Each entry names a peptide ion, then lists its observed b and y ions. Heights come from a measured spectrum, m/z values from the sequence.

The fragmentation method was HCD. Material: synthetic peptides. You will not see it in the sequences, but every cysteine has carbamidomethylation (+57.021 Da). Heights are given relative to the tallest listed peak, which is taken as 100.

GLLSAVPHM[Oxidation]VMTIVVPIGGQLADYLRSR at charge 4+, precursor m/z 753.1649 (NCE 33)
171.113/6.0 b2
175.119/10.5 y1
284.197/4.9 b3
347.703/6.7 y5++
371.229/1.8 b4
482.600/13.1 y13+++
497.277/2.6 y8++
511.279/2.3 b10++
515.623/2.0 y14+++
541.334/1.8 b6
576.799/2.3 b11++
589.817/2.2 y10++
618.328/27.7 y11++
627.323/7.7 b12++
674.870/13.5 y12++
683.865/2.5 b13++
694.399/8.6 y5
723.397/100.0 y13++
772.931/23.0 y14++
791.424/7.0 y21+++
822.465/24.4 y15++
823.775/9.9 y22+++
879.007/5.3 y16++
880.464/7.0 y7
880.477/7.0 y24+++
922.482/3.3 b9
929.531/10.5 y17++
995.051/6.1 y18++
1118.103/3.4 y20++
1152.590/4.2 b11
1235.649/5.9 y11

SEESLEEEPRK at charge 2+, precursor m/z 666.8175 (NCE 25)
147.113/5.6 y1
217.082/76.8 b2
303.214/2.4 y2
346.124/37.4 b3
394.201/1.0 y6++
400.267/60.2 y3
433.157/24.1 b4
450.743/5.2 y7++
494.259/31.9 y8++
529.309/36.5 y4
546.241/13.6 b5
558.780/100.0 y9++
593.765/1.5 b10++
623.302/12.3 y10++
658.352/49.7 y5
675.283/15.0 b6
787.394/94.2 y6
804.326/11.0 b7
900.479/32.3 y7
933.368/11.2 b8
987.511/56.0 y8
1116.553/36.7 y9
1186.522/5.1 b10

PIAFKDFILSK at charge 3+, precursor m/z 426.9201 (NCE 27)
147.113/19.8 y1
211.144/26.3 b2
234.145/34.2 y2
279.176/3.3 b5++
282.181/18.3 b3
336.689/24.2 b6++
347.229/28.9 y3
410.224/10.7 b7++
425.755/18.3 y7++
429.250/5.4 b4
460.313/20.2 y4
499.289/28.0 y8++
534.808/100.0 y9++
591.350/57.6 y10++
607.381/17.8 y5
722.408/37.8 y6
819.440/5.8 b7
850.503/17.8 y7
997.572/10.1 y8

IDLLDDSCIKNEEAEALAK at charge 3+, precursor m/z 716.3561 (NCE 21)
147.113/0.9 y1
218.150/1.6 y2
229.118/36.7 b2
342.202/34.4 b3
402.271/1.3 y4
455.286/9.2 b4
531.314/1.3 y5
551.791/6.6 y10++
570.313/3.9 b5
602.351/5.3 y6
608.333/1.5 y11++
644.316/4.1 b11++
685.340/2.3 b6
688.348/3.7 y12++
708.837/3.2 b12++
731.393/4.4 y7
731.864/9.7 y13++
773.359/2.4 b13++
789.377/15.9 y14++
846.891/100.0 y15++
860.436/2.0 y8
873.399/1.6 b15++
903.433/63.8 y16++
932.403/1.5 b8
959.975/77.2 y17++
974.479/3.4 y9
1017.488/48.7 y18++
1045.487/2.3 b9
1287.625/1.1 b11

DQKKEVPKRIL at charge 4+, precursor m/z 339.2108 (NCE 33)
132.102/12.4 y1
201.147/0.9 y3++
244.093/6.6 b2
245.186/2.7 y2
250.645/0.6 b4++
265.195/1.2 y4++
313.721/100.0 y5++
315.166/2.6 b5++
328.218/2.5 y8+++
363.255/12.1 y6++
364.701/6.1 b6++
370.917/7.5 y9+++
372.188/1.2 b3
401.287/38.8 y3
413.227/0.9 b7++
413.603/1.2 y10+++
427.777/5.0 y7++
491.824/10.0 y8++
500.283/1.1 b4
529.382/28.6 y4
555.872/3.0 y9++
626.435/42.9 y5
629.325/3.8 b5
725.503/3.3 y6
728.394/1.5 b6
854.546/2.3 y7

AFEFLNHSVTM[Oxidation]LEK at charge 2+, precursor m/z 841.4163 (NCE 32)
147.113/42.9 y1
219.113/100.0 b2
276.155/28.3 y2
348.155/82.1 b3
389.239/21.8 y3
480.745/8.4 y8++
495.224/28.3 b4
536.275/10.6 y4
537.766/10.3 y9++
573.783/4.6 b10++
594.308/8.8 y10++
608.308/8.8 b5
637.323/19.8 y5
647.300/3.0 b11++
667.842/21.1 y11++
722.351/7.0 b6
732.364/16.4 y12++
736.391/10.9 y6
805.898/3.5 y13++
823.423/27.3 y7
859.410/14.0 b7
946.442/17.9 b8
960.482/25.1 y8
1045.510/11.8 b9
1074.525/29.2 y9
1146.558/9.5 b10
1187.609/13.6 y10
1293.593/9.2 b11
1334.677/7.7 y11
1406.677/4.6 b12
1463.720/5.2 y12
1535.720/6.3 b13

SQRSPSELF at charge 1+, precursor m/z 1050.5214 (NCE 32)
216.098/18.1 b2
372.199/73.9 b3
459.231/62.5 b4
592.298/50.4 y5
643.316/7.2 b6
679.330/16.2 y6
772.358/100.0 b7
835.431/12.1 y7
885.442/46.4 b8

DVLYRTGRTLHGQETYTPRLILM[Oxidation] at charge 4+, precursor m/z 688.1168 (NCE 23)
166.053/69.2 y1
215.103/27.0 b2
279.137/27.5 y2
379.733/13.2 y6++
430.257/6.1 y7++
511.789/5.5 y8++
542.950/26.0 b14+++
576.632/53.1 b15+++
630.987/24.0 b16+++
647.351/11.7 b5
656.860/13.0 b11++
664.669/50.8 b17+++
749.400/13.0 b13++
758.459/54.2 y6
786.749/9.2 b20+++
813.921/12.5 b14++
824.443/51.7 b21+++
859.507/18.7 y7
862.138/100.0 b22+++
864.445/25.3 b15++
945.977/11.3 b16++
1022.570/13.1 y8

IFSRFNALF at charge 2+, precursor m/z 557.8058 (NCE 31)
166.086/36.9 y1
261.160/3.8 b2
279.170/14.3 y2
348.192/2.9 b3
383.206/3.2 b6++
418.724/4.8 b7++
504.293/2.3 b4
765.404/17.5 b6
836.441/100.0 b7
854.452/31.7 y7
949.525/28.0 b8
1001.520/20.5 y8

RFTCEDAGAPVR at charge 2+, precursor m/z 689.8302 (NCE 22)
175.119/11.0 y1
371.240/4.7 y3
570.336/100.0 y6
809.325/94.6 b6
1008.420/13.8 b9
1204.542/8.5 b11
1222.552/9.6 y11

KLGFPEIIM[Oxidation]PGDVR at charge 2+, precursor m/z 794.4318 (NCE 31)
175.119/12.1 y1
242.186/8.1 b2
274.187/100.0 y2
299.208/5.6 b3
446.276/43.9 b4
543.289/19.5 y5
571.797/19.6 y10++
645.332/1.5 y11++
672.372/5.2 b6
690.324/10.8 y6
730.384/1.2 y13++
785.456/17.6 b7
803.408/14.6 y7
898.540/9.4 b8
916.492/10.3 y8
1045.575/12.7 b9
1142.587/98.2 y10
1289.656/1.7 y11
1314.676/18.2 b12
1346.677/16.6 y12
1459.761/6.8 y13